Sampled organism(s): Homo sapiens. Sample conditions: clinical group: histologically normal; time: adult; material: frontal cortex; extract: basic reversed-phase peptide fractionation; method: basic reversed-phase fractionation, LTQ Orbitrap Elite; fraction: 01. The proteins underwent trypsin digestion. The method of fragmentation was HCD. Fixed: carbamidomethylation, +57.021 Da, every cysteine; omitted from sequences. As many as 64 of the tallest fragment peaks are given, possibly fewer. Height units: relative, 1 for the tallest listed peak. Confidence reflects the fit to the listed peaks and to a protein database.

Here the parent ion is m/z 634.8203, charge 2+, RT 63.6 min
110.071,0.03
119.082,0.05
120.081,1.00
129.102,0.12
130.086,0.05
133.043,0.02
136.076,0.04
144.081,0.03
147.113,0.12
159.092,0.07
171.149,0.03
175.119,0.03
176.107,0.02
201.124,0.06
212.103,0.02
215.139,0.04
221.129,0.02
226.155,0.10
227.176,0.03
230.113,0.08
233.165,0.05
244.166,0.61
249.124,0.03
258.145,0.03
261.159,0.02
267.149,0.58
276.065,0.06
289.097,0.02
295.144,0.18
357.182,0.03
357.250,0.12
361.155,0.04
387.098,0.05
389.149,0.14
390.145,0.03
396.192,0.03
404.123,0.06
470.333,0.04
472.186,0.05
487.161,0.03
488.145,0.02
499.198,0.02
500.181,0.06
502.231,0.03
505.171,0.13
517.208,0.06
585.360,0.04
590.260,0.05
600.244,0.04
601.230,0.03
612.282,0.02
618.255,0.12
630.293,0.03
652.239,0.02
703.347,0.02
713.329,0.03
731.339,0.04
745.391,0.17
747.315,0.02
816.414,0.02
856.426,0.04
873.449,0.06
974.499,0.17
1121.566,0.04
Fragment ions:
y1 +K: 147.11
y2 +P: 244.17
y3 +L: 357.25
y4 +I: 470.33
y5 +D: 585.36
y6 +C: 745.39
y7 +Q: 873.45
y8 +T: 974.50
y9 +F: 1121.57
b2 +FF: 295.14
b3 +T: 396.19
y1-H2O: 129.10
y1-NH3: 130.09
y2-H2O: 226.16
y7-NH3: 856.43
a2: 267.15
int. TQ-H2O: 212.10
int. FT-CO: 221.13
int. IL: 227.18
int. TQ: 230.11
int. FT: 249.12
int. CD: 276.07
int. QC: 289.10
int. CDI: 389.15
int. TQC: 390.15
int. QCD: 404.12
int. CDIL: 502.23
int. TQCD: 505.17
int. QCDI: 517.21
immonium F: 120.08
immonium C(cam): 133.04
Top hit: FFTQCDILPK
Assignment confidence: 99%
Monoisotopic mass: 1267.6271 Da
Mass error: -0.8 ppm
Share of listed intensity explained: 77%
Bonds covered: 9 of 9
Protein match: Cullin-5 (CUL5, Q93034)
Protein positions: 100-109
Species: Homo sapiens
Observed mass: 1267.626 Da
Order not fixed by the main ion series: none